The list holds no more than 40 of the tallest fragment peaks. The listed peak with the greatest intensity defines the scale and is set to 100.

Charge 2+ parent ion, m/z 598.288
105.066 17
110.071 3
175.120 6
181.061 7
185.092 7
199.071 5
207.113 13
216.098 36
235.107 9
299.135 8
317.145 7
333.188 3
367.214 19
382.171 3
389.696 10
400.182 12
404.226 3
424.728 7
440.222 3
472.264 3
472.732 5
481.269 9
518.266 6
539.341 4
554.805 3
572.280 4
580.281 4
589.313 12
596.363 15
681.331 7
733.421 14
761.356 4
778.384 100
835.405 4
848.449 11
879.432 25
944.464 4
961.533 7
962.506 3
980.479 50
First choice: SQTTPYNATGR
Match confidence: 0.99
Calculated mass: 1194.5629 Da; Matched intensity: 60%; Neutral mass: 1194.561 Da; Stretches of unproven order: S1-Q2, T9-G10
Peak assignments: [(175.120, "y1"), (199.071, "b2-17"), (216.098, "b2"), (299.135, "b3-18"), (317.145, "b3"), (333.188, "y3"), (389.696, "y7^2+"), (400.182, "b4-18"), (404.226, "y4"), (440.222, "y8^2+"), (518.266, "y5"), (681.331, "y6"), (761.356, "y7-17"), (778.384, "y7"), (879.432, "y8"), (980.479, "y9")]

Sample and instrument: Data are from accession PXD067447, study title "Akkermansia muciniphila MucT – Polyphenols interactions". Origin (species): Akkermansia muciniphila ATCC BAA-835. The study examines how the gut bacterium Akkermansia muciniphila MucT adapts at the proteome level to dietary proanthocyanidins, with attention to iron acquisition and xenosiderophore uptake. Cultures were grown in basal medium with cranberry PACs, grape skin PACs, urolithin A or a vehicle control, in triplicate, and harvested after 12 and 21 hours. Recorded for this sample: strain: MucT (ATCC BAA-835); material: cells; medium: basal medium; treatment: vehicle control; time: 12 h. The protease used was trypsin. Instrument: Orbitrap Exploris 480 (fragmentation by HCD).